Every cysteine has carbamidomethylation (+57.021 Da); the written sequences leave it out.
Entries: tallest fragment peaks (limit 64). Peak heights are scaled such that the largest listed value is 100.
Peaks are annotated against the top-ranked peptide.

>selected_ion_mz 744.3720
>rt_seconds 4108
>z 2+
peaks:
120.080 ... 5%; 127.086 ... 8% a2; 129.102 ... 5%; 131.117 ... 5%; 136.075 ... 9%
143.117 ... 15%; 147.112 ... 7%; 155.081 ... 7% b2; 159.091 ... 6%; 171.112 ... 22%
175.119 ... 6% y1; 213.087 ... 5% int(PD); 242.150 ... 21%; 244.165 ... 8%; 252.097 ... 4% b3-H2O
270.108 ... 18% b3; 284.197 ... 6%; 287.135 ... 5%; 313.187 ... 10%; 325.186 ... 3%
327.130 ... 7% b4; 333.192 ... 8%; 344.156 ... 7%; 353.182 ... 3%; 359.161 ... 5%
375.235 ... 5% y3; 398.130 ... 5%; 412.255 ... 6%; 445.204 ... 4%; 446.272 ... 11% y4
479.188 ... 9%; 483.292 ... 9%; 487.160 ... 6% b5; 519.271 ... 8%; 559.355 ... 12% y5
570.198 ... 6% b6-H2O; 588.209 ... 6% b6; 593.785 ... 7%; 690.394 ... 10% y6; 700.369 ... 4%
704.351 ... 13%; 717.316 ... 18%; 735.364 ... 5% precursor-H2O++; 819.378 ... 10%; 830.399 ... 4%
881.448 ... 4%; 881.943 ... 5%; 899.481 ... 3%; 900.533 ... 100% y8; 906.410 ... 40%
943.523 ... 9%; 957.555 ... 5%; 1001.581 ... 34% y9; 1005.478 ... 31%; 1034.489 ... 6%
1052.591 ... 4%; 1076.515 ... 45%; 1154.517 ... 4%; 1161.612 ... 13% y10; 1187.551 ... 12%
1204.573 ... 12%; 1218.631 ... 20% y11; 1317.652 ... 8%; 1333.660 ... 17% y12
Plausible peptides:
1. GPDGCTPLMLASLR: very high
Theoretical neutral mass: 1486.7272 Da
Error: +1.5 ppm
Share of listed intensity explained: 41%
Cleavages seen: 10 of 13
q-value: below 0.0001
Species: Homo sapiens

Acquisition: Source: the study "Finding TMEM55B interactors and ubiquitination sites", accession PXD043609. The sample originates from Homo sapiens. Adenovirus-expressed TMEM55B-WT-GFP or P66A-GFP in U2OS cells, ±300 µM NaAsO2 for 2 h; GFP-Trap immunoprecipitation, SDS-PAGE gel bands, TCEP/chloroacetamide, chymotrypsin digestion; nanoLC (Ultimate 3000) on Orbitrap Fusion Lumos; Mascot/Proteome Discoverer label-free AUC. The sample: strain: U2OS; material: cells; genotype: overexpression of TMEM55B-GFP; extract: GFP immunoprecipitation, gel bands. MS/MS on Orbitrap Fusion Lumos, fragmentation by HCD.